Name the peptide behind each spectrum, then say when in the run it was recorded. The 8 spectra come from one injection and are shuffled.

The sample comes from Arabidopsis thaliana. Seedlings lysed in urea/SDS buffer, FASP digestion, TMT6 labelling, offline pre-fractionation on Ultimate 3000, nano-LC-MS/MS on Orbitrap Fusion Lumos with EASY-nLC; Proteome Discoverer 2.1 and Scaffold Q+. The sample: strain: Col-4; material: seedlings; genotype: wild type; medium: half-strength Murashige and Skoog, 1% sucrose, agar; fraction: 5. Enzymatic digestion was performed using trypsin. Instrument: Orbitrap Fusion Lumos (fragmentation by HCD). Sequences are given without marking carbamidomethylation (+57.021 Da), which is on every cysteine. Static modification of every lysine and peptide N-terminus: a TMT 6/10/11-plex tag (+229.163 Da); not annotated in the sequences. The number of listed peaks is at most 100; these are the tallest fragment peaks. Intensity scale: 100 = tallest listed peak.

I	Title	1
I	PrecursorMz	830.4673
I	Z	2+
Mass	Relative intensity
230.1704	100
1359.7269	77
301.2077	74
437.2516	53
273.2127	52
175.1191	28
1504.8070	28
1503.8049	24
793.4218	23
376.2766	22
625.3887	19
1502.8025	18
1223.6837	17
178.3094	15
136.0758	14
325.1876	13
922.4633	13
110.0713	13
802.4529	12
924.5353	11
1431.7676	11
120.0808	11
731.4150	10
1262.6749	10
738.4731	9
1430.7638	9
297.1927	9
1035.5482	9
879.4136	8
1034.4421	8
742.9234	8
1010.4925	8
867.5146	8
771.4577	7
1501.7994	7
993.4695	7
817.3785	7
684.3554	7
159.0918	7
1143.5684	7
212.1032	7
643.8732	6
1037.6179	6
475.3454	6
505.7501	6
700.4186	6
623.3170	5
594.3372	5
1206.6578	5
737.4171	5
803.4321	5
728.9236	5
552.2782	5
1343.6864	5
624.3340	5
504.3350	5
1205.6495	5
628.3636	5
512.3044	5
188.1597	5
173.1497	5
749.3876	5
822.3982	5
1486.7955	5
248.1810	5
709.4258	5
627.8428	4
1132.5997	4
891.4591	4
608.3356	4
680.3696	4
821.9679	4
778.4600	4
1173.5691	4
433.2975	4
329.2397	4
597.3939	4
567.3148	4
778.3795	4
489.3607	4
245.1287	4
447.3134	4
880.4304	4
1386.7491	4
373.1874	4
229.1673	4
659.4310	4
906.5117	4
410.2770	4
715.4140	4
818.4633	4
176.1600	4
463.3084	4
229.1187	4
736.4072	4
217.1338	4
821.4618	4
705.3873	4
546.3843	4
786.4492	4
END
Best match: APGGLIEGIADYVR
Reliability: secure, 99%
Identified fragments:
136.0758 imm(Y)
175.1191 y1
212.1032 int. PGG
230.1704 cleaved tag
273.2127 a1
301.2077 b1
325.1876 int. PGGL
437.2516 y3
512.3044 b4
552.2782 y4
567.3148 int. PGGLIE
597.3939 a5
623.3170 y5
625.3887 b5
680.3696 y13++
738.4731 b6
793.4218 y7
821.4618 prec-H2O++
821.9679 prec-H2O++ isotope
867.5146 b7
922.4633 y8
924.5353 b8
1035.5482 y9
1037.6179 b9
1205.6495 y11
1206.6578 y11 isotope
1223.6837 b11
1262.6749 y12
1359.7269 y13
1386.7491 b12
Elution time: 97.4 minutes

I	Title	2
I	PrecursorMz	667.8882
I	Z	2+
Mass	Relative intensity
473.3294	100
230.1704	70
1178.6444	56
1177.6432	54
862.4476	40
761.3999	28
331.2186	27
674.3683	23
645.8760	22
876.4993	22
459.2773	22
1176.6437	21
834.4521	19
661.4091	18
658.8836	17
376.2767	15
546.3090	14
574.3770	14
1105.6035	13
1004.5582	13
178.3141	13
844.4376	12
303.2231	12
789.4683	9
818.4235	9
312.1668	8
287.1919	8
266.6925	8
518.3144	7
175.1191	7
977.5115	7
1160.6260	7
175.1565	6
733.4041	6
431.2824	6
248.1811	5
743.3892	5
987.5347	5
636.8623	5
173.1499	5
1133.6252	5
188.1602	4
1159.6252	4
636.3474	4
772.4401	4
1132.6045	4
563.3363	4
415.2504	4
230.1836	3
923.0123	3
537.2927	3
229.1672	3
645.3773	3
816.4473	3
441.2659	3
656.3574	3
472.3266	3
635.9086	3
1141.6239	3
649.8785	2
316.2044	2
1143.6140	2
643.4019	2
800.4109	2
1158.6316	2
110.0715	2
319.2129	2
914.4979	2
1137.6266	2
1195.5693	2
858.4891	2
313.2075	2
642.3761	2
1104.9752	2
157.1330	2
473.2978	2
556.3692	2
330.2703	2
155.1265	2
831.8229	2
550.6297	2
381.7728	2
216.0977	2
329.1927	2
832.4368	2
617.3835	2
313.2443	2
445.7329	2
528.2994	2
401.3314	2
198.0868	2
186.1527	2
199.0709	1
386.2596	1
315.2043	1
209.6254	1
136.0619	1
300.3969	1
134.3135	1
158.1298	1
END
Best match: TQSQSTPK
Reliability: secure, 99%
Identified fragments:
198.0868 int. QS-H2O
216.0977 int. QS
230.1704 cleaved tag
303.2231 a1
331.2186 b1
376.2767 y1
431.2824 a2
441.2659 b2-H2O
459.2773 b2
473.3294 y2
518.3144 a3
528.2994 b3-H2O
546.3090 b3
556.3692 y3-H2O
574.3770 y3
643.4019 y4-H2O
656.3574 b4-H2O
658.8836 prec-H2O++
661.4091 y4
674.3683 b4
733.4041 a5
743.3892 b5-H2O
761.3999 b5
772.4401 y5-NH3
789.4683 y5
834.4521 a6
844.4376 b6-H2O
858.4891 y6-H2O
862.4476 b6
876.4993 y6
987.5347 y7-NH3
1004.5582 y7
Elution time: 12.3 minutes

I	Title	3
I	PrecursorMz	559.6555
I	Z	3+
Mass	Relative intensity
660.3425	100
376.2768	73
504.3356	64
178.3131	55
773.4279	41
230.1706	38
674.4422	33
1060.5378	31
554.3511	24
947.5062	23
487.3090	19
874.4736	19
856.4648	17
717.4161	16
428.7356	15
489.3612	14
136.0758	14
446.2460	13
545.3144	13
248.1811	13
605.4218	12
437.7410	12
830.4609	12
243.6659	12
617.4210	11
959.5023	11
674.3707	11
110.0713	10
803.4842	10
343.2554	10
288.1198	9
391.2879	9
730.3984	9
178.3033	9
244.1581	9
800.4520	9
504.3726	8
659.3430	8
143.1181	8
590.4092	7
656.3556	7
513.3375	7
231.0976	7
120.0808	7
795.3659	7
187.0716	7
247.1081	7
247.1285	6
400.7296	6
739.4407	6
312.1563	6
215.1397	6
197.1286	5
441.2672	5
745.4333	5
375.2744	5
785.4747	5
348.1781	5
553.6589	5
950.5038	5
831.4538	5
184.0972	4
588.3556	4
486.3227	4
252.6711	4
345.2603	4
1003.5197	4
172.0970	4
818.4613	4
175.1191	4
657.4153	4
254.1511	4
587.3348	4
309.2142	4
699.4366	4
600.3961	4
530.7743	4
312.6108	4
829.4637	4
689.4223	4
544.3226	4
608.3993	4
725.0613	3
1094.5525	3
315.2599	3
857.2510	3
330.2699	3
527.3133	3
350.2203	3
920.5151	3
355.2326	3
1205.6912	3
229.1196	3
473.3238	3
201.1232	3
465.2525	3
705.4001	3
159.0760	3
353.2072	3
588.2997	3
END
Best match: SEVDITEGLQK
Reliability: secure, 99%
Identified fragments:
159.0760 int. EG-CO
187.0716 int. EG
197.1286 int. IT-H2O
201.1232 int. EV-CO
215.1397 int. IT
229.1196 int. EV
230.1706 cleaved tag
231.0976 int. TE
244.1581 y2-NH3++
252.6711 y2++
288.1198 int. TEG
309.2142 y3++
376.2768 y1
446.2460 b2
486.3227 y2-H2O
487.3090 y2-NH3
504.3356 y2
545.3144 b3
600.3961 y3-NH3
617.4210 y3
657.4153 y4-NH3
660.3425 b4
674.4422 y4
745.4333 a5
773.4279 b5
785.4747 y5-H2O
803.4842 y5
856.4648 b6-H2O
874.4736 b6
1003.5197 b7
1060.5378 b8
Elution time: 63.4 minutes

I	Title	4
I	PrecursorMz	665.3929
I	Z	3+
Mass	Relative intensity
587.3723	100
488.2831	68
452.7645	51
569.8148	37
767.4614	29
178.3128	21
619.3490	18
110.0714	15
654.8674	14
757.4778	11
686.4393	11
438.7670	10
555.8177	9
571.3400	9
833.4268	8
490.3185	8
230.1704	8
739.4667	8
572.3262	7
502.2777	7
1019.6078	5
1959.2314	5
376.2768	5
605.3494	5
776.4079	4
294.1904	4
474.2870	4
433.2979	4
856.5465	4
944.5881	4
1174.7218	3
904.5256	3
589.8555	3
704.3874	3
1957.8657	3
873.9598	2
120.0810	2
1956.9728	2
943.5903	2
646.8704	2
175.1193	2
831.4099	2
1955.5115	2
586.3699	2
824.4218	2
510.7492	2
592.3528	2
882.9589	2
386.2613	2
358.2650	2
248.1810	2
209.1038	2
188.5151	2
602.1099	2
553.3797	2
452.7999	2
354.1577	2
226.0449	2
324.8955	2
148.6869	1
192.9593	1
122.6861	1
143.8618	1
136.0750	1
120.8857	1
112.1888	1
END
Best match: VNAGPVHAYVAVPGGK
Reliability: secure, 99%
Identified fragments:
110.0714 imm(H)
136.0750 imm(Y)
209.1038 int. HA
230.1704 cleaved tag
294.1904 y4++
358.2650 y1-H2O
376.2768 y1
433.2979 y2
452.7645 b7++
488.2831 b8++
490.3185 y3
569.8148 b9++
571.3400 b4
587.3723 y4
619.3490 b10++
654.8674 b11++
686.4393 y5
739.4667 a6
757.4778 y6
767.4614 b6
856.5465 y7
904.5256 b7
1019.6078 y8
Elution time: 59.3 minutes

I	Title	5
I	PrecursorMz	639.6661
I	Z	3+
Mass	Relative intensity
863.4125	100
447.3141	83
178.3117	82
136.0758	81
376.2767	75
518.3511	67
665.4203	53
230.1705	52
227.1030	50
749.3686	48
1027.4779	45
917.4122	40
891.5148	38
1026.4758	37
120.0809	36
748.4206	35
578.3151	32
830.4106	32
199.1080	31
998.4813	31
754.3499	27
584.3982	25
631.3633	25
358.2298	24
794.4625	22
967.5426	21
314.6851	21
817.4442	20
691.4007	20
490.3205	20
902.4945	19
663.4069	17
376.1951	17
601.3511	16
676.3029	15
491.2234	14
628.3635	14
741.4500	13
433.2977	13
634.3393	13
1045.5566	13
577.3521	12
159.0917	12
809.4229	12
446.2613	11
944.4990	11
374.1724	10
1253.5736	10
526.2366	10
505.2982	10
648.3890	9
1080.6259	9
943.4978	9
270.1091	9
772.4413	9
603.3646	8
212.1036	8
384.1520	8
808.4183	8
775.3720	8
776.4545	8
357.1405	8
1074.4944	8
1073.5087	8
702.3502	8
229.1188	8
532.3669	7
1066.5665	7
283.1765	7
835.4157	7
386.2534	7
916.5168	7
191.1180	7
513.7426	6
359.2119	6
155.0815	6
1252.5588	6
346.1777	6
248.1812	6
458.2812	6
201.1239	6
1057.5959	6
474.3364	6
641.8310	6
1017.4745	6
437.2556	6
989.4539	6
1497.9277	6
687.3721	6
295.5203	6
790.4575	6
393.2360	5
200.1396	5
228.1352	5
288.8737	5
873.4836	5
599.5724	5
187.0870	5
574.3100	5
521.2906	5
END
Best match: QFEDNYPEFAAK
Reliability: secure, 99%
Identified fragments:
120.0809 imm(F)
136.0758 imm(Y)
230.1705 cleaved tag
358.2298 b1
374.1724 int. PEF
376.2767 y1
437.2556 y6-H2O++
446.2613 y6++
447.3141 y2
505.2982 b2
518.3511 y3
634.3393 b3
648.3890 y4-NH3
665.4203 y4
749.3686 b4
776.4545 y5-H2O
794.4625 y5
835.4157 a5
863.4125 b5
891.5148 y6
998.4813 a6
1026.4758 b6
1027.4779 b6 isotope
Elution time: 73.2 minutes

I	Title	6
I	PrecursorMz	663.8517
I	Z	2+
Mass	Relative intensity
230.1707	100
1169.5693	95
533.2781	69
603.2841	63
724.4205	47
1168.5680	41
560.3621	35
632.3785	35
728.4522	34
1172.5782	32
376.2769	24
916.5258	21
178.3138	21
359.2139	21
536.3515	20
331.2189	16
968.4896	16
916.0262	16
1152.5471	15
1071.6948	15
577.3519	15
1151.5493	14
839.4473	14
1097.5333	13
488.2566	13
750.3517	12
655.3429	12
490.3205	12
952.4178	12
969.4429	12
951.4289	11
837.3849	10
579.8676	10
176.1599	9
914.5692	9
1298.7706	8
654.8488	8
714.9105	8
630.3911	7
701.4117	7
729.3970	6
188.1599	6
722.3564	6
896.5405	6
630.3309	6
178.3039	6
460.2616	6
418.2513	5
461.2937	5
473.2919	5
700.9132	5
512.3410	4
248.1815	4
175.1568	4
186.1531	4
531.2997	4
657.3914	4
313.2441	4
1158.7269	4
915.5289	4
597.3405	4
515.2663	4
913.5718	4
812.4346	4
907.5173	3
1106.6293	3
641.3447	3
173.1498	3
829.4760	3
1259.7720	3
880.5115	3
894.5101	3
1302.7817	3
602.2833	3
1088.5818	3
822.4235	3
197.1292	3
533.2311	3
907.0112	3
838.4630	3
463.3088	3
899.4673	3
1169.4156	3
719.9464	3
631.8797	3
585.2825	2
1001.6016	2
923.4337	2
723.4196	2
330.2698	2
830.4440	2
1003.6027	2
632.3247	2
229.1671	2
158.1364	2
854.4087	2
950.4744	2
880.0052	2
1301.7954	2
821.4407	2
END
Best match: EEDFSNK
Reliability: secure, 99%
Identified fragments:
230.1707 cleaved tag
331.2189 a1
359.2139 b1
376.2769 y1
460.2616 a2
473.2919 y2-NH3
488.2566 b2
490.3205 y2
577.3519 y3
603.2841 b3
654.8488 prec-H2O++
655.3429 prec-NH3++
722.3564 a4
724.4205 y4
750.3517 b4
821.4407 y5-H2O
822.4235 y5-NH3
837.3849 b5
839.4473 y5
923.4337 a6
950.4744 y6-H2O
951.4289 b6
968.4896 y6
Likely co-fragmented peptide: TSDPVTSPGKPSK (3+, m/z 663.39): b2 418.2513, y2 463.3088, b3 533.2781, y3 560.3621, b4 630.3309, b5 729.3970, b6 830.4440, y6 1071.6948, y7 1158.7269, y8 1259.7720
Elution time: 33.3 minutes

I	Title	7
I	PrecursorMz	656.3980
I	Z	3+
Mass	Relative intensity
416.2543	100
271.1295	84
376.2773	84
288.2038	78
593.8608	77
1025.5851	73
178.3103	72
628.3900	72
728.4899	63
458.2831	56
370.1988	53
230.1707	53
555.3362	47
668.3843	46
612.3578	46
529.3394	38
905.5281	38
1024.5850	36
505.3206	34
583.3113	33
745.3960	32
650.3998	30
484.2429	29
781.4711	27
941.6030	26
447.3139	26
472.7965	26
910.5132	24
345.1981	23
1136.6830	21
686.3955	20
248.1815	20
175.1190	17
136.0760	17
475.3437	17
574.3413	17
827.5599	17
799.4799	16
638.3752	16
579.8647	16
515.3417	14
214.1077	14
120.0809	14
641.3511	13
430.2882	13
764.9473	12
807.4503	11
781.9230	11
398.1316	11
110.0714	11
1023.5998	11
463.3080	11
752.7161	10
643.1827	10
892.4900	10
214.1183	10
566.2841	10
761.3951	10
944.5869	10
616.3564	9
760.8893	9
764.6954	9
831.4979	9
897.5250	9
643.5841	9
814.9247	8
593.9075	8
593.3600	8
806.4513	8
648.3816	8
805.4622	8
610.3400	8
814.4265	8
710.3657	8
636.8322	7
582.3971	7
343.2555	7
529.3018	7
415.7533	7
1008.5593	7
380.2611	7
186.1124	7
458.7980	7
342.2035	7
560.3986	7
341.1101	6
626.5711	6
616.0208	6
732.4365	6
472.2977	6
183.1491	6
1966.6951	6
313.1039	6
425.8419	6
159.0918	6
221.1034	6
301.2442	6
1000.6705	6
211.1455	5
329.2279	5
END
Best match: KEDLIEIYEK
Reliability: secure, 99%
Identified fragments:
136.0760 imm(Y)
230.1707 cleaved tag
342.2035 int. DLI
376.2773 y1
416.2543 b3++
472.7965 b4++
505.3206 y2
529.3394 b5++
593.8608 b6++
650.3998 b7++
668.3843 y3
781.4711 y4
831.4979 b3
910.5132 y5
944.5869 b4
1023.5998 y6
1136.6830 y7
Elution time: 79.7 minutes

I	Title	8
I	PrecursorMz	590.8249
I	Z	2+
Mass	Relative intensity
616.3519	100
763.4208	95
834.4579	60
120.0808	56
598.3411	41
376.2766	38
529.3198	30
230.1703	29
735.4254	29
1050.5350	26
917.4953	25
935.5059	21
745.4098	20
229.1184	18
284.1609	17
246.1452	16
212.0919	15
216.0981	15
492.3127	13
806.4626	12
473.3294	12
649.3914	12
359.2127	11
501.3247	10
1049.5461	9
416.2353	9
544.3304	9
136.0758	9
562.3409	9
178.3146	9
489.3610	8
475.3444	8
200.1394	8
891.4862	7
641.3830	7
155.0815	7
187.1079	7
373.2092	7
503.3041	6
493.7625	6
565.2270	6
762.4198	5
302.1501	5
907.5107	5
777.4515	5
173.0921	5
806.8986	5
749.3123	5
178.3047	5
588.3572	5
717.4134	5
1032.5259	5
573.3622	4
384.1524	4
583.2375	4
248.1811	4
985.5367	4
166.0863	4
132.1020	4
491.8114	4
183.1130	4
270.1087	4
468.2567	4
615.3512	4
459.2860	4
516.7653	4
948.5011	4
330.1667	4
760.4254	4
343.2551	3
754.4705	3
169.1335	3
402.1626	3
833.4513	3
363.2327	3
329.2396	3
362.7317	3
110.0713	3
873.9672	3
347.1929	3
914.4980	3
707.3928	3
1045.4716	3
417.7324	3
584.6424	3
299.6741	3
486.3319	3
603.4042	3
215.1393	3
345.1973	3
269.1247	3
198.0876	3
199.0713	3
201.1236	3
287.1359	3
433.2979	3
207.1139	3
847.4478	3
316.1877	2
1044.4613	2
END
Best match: EGLSFATNI
Reliability: secure, 99%
Identified fragments:
120.0808 imm(F)
132.1020 y1
155.0815 int. AT-H2O
173.0921 int. AT
183.1130 int. LS-H2O
198.0876 int. TN-H2O
201.1236 int. LS
216.0981 int. TN
229.1184 y2-NH3
230.1703 cleaved tag
246.1452 y2
269.1247 int. ATN-H2O
287.1359 int. ATN
330.1667 y3-NH3
347.1929 y3
359.2127 b1
416.2353 b2
501.3247 a3
529.3198 b3
588.3572 a4
598.3411 b4-H2O
616.3519 b4
735.4254 a5
745.4098 b5-H2O
763.4208 b5
806.4626 a6
834.4579 b6
907.5107 a7
917.4953 b7-H2O
935.5059 b7
1032.5259 b8-NH3
1049.5461 b8
Elution time: 85.3 minutes